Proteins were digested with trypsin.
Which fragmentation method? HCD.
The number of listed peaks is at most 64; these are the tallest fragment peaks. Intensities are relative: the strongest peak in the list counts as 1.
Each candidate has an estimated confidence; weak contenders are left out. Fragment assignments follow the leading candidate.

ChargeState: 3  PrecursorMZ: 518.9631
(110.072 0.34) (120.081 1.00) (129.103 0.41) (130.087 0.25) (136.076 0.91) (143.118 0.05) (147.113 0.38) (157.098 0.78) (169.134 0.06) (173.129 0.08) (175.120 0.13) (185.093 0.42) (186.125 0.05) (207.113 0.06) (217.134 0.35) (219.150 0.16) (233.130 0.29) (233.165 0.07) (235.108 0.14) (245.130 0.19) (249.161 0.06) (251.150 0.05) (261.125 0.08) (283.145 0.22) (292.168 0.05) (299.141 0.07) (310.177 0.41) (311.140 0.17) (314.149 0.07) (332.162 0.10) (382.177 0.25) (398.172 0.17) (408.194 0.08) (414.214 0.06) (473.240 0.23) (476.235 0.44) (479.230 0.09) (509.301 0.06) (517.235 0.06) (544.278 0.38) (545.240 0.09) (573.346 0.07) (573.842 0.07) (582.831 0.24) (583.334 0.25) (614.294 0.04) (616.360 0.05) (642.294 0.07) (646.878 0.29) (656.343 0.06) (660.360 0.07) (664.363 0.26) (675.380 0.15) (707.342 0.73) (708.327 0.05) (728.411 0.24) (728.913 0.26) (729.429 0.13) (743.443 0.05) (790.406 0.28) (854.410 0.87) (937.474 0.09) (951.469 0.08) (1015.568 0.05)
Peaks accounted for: y1 +K at 147.113; y5 at 616.360; b3 +LYH at 414.214; b5 +LE at 656.343; y1-H2O at 129.103; y1-NH3 at 130.087; a2 at 249.161; imm(H) at 110.072; imm(F) at 120.081; imm(Y) at 136.076
Peptide call: LYHLEVALGHFKK (prob. 90%)
Formula: C75H115N19O17 | Error: -2.8 ppm | Intensity explained: 26% | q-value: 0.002 | Neutral mass: 1553.867 Da
Probably mixed in: SPFYAYYK, charge 2, m/z 519.75; its peaks: b2 at 185.093; y2 at 310.177; b3 at 332.162; y3 at 473.240; y4 at 544.278; y5 at 707.342; y6 at 854.410; y7 at 951.469